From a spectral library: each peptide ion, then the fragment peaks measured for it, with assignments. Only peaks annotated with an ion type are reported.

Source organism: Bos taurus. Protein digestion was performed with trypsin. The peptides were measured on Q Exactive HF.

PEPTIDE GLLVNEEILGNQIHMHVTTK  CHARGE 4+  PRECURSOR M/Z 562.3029
171.113	34	b2
248.161	19	y2
284.197	31	b3
349.209	16	y3
373.135	32	internal NEE
604.811	19	y10^2+
633.321	100	y11^2+
689.866	77	y12^2+
716.369	22	y6
738.378	22	b7-17
746.404	30	y13^2+
810.928	13	y14^2+
811.425	15	y14^2+ 13C
853.434	39	y7
875.451	23	y15^2+
1265.643	14	y11
Estimated probability: 0.99

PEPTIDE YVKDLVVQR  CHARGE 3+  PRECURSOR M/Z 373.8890
84.045	5	imm. Q-17
84.081	15	imm. K-17
86.097	43	imm. L/I
101.072	4	imm. Q
136.076	33	imm. Y
158.093	3	y1-17
175.119	26	y1
201.627	7	y3^2+
235.144	14	a2
303.177	32	y2
357.213	100	internal KDL
385.216	5	y3-17
402.245	76	y3
429.267	4	y7^2+
456.285	5	internal VKDL
484.282	5	y4-17
501.316	5	y4
506.259	7	b4
591.355	4	a5
619.346	16	b5
718.415	4	b6
729.429	6	y6
Estimated probability: 0.99

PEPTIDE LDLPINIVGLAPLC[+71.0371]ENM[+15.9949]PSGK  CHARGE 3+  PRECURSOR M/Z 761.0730
169.096	9	internal AP
171.113	18	internal GL
183.149	48	internal LP-28
185.166	10	internal IV-28
201.123	45	a2
204.135	13	y2
211.144	27	internal LP
213.160	10	internal IV
228.135	14	internal IN
229.118	48	b2
242.150	12	internal GLA
270.181	8	internal IVG
325.187	32	internal PIN
327.201	10	internal NIV
341.220	10	internal INI
385.189	8	internal PLC[+71.0371]
388.219	56	y4
438.271	37	internal LPIN
535.255	11	y5
537.339	18	internal PINIV
549.764	23	y10-64^2+
581.765	100	y10^2+
594.363	9	internal PINIVG
617.285	13	y11^2+
649.303	15	y6
666.380	26	b6
775.310	13	internal PLC[+71.0371]ENM[+15.9949]
778.339	30	y7
888.386	37	y8-64
918.531	13	b9-17
935.562	37	b9
952.383	63	y8
1001.466	9	y9-64
1048.640	11	b10
1065.478	21	y9
1098.521	51	y10-64
1119.680	9	b11
1144.504	9	y10-18
1162.526	78	y10
1233.567	11	y11
Estimated probability: 0.99

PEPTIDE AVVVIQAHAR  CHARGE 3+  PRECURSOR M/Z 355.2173
84.045	8	imm. Q-17
86.097	100	imm. L/I
101.072	4	imm. Q
143.118	85	a2
171.113	38	b2
171.149	43	internal VV-28
175.119	20	y1
199.144	23	internal VV
209.103	4	internal AH
242.150	16	internal IQ
242.186	4	a3
246.155	6	y2
348.201	29	y6^2+
383.213	9	y3
397.732	6	y7^2+
454.252	26	y4
582.311	44	y5
695.391	32	y6
794.467	7	y7
Estimated probability: 0.99